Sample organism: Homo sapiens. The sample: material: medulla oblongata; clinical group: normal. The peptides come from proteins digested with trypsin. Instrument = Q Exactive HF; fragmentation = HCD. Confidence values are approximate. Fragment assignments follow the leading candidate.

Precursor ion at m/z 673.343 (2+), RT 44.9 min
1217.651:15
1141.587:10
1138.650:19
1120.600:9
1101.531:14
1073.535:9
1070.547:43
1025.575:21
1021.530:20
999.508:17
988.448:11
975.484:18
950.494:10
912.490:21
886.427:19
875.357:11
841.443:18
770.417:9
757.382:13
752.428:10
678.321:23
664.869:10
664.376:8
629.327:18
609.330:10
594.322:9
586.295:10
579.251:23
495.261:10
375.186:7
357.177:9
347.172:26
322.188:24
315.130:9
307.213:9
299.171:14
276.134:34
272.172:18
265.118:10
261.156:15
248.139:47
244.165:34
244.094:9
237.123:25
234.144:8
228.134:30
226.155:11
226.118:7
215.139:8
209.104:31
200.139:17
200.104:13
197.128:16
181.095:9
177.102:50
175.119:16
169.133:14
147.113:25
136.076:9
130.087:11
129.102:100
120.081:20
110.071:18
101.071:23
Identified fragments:
mz,ion
175.119,y_1 +R
629.327,y_5
757.382,y_6 +Q
886.427,y_7 +E
999.508,y_8 +L
1070.547,y_9 +A
1141.587,y_10 +A
276.134,b_2 +(cam)-FA
347.172,b_3 +A
177.102,a_1
248.139,a_2
101.071,immonium Q
120.081,immonium F
Proposed sequence: (cam)-FAALEQPEVER (medium)